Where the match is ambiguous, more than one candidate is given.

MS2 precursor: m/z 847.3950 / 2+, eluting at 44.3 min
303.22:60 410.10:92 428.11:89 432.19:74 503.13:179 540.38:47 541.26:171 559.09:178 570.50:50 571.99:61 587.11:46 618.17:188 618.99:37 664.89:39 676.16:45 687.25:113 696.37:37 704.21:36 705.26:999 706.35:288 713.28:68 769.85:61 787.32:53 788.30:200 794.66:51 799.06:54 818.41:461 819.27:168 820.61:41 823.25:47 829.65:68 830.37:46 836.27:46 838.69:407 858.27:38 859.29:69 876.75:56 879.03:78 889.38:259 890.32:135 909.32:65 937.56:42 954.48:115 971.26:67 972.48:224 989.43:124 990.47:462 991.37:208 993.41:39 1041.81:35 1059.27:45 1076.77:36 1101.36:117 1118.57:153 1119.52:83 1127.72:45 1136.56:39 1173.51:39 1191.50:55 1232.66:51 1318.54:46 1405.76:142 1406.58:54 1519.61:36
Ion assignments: y(2) +QR (303.22) | y(3) +E (432.19) | y(4) +A (503.13) | y(5) +D (618.17) | y(6) +S (705.26) | y(7) +I (818.41) | y(7)^2 (410.10) | y(8) +A (889.38) | y(9) +T (990.47) | y(10) +Q (1118.57) | y(12) +SL (1318.54) | y(13) +S (1405.76) | b(6) (704.21) | b(9) +TAI (989.43) | b(11) +SD (1191.50) | b(14) +AEQ (1519.61) | y(10)-NH3 (1101.36) | b(5)-NH3 (559.09) | b(7)-H2O (787.32) | b(7)-NH3 (788.30) | b(8)-H2O (858.27) | b(8)-NH3 (859.29) | b(11)-H2O (1173.51) | a(6) (676.16) | b(6)-NH3 or y(6)-H2O (687.25) | b(9)-NH3 or y(9)-H2O (972.48) | precursor-H2O^2 (838.69) | y(5) isotope (618.99) | y(6) isotope (706.35) | y(7) isotope (819.27) | y(8) isotope (890.32) | y(9) isotope (991.37) | y(10) isotope (1119.52) | y(13) isotope (1406.58)
Best hit: QC(+57.02)SSLQTAISDAEQR 99%
Modified residues: carbamidomethylation on C2
Formula: C66H112N22O28S
Calculated mass: 1692.7737 Da
Bond coverage: 12 of 14
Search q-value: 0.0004
From protein: Keratin, type II cytoskeletal 75 (Krt75, Q8BGZ7)
Residues: 388-402
Measured neutral mass: 1692.775 Da

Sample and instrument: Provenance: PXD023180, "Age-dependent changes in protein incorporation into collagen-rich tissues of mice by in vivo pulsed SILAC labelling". The biological source of the sample is Mus musculus. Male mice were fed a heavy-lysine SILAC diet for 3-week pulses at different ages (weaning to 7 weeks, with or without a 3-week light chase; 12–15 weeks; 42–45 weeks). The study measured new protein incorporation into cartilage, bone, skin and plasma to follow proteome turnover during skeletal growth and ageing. Sample details: treatment: pulsed SILAC heavy lysine diet. Protein cleavage by trypsin. Fragmentation technique: CID. MS2 resolution: low (0.5 m/z tolerance).